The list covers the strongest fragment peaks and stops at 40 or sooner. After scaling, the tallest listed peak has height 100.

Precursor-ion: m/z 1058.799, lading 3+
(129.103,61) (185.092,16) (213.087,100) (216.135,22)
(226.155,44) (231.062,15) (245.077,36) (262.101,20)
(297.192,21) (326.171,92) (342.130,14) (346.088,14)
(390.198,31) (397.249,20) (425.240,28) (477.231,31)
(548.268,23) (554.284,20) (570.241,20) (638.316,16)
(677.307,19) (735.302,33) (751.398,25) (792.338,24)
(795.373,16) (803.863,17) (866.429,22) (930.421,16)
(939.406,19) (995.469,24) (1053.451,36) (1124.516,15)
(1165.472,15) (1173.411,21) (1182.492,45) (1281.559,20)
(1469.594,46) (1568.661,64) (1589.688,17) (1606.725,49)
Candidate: APKPEDIDEEDDDVPDLVENFDEASKNE
Probability: 99%
Molecular formula: C133H200N32O58 | Calculated monoisotopic mass: 3173.3684 Da | From protein: Transcription factor BTF3 homolog 4 (BTF3L4, Q96K17) | Position in protein: 129-156 | Organism: Homo sapiens | Neutral mass: 3173.375 Da
Assignments: 262.101: y2, 390.198: y3, 477.231: y4, 548.268: y5, 677.307: y6, 792.338: y7, 939.406: y8, 1053.451: y9, 1182.492: y10, 1281.559: y11, 1606.725: y14, 803.863: y14++, 297.192: b3, 638.316: b6, 751.398: b7, 866.429: b8, 995.469: b9, 1124.516: b10, 1469.594: b13, 735.302: b13++, 1568.661: b14, 245.077: y2-NH3, 1165.472: y10-NH3, 1589.688: y14-NH3, 185.092: int. PD-CO, 213.087: int. PD, 216.135: int. SK, 226.155: int. PK, 231.062: int. DD, 326.171: int. PDL, 342.130: int. PED, 346.088: int. DDD, 425.240: int. VPDL, 554.284: int. PDLVE, 570.241: int. PEDID

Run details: Organism(s): Homo sapiens. Recorded for this sample: material: kidney tissue; method: LC-MS/MS, Q Exactive HF. Tandem mass spectra were obtained by HCD.